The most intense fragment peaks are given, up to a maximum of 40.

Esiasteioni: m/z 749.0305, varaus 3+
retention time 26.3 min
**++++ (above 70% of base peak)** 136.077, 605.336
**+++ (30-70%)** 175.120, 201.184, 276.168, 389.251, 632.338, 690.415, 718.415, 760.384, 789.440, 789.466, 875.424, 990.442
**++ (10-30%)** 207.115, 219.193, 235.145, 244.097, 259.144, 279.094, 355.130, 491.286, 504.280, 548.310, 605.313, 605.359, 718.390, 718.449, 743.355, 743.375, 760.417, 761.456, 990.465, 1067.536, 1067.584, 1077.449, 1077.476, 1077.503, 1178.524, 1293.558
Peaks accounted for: y1 at 175.120; y2 at 276.168; y3 at 389.251; y4 at 504.280; y5 at 632.338; y6 at 760.384; y7 at 875.424; y8 at 990.442; y9 at 1077.476; y10 at 1178.524; y11 at 1293.558; b1 at 491.286; b2 at 548.310; b3 at 605.336; b4 at 718.415; b5 at 789.466; b7 at 1067.536; y2-NH3 at 259.144; y6-NH3 at 743.375; a5 at 761.456; precursor-NH3+++ at 743.355; imm. Y at 136.077
Possible identities:
* [+304.2054]-WGGLAYDTSDDQQDITR | 99%
Modified residues: an iTRAQ 8-plex tag on the N-terminus; Calculated mass: 2244.0602 Da; Bond coverage: 16 of 16; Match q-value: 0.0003; Measured neutral mass: 2244.070 Da

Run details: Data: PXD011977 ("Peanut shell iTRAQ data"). Biological source: Arachis hypogaea. Recorded for this sample: run type: fraction series; material: shell; extract: high-pH reversed-phase peptide fraction; itraq channels: mixed treatment conditions. The digesting enzyme was trypsin. Recorded on TripleTOF 5600.